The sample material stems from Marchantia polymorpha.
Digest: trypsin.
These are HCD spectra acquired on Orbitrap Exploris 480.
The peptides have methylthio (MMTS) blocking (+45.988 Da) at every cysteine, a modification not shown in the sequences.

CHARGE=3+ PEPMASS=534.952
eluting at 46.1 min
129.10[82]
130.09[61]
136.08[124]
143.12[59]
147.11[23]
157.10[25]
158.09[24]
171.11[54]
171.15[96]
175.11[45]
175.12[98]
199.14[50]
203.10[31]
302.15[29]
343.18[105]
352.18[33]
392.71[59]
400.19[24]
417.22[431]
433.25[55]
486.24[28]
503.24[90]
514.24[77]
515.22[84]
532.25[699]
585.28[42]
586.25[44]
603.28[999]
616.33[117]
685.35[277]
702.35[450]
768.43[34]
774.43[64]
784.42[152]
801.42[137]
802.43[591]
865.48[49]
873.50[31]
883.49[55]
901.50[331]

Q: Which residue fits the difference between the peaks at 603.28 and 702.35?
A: The spacing of 99.07 matches valine (V), whose residue mass is 99.07.

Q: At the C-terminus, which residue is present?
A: R = arginine.

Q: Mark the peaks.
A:
- y1, 175.12
- y4, 417.22
- y5, 532.25
- y6, 603.28
- y6++, 302.15
- y7, 702.35
- y8, 801.42
- b5, 503.24
- b6, 616.33
- b7++, 352.18
- b8, 802.43
- b9, 901.50
- y1-NH3, 158.09
- y4-NH3, 400.19
- y5-NH3, 515.22
- y6-NH3, 586.25
- b7-H2O, 685.35
- b8-H2O, 784.42
- b8-H2O++, 392.71
- b9-H2O, 883.49
- a8, 774.43
- a9, 873.50
- int. VA-CO, 143.12
- int. VA, 171.11
- int. VV-CO, 171.15
- int. VV, 199.14

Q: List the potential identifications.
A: KASSEISVVVAN(+0.98)GNAR
Conf.: 0.99
Other contenders: -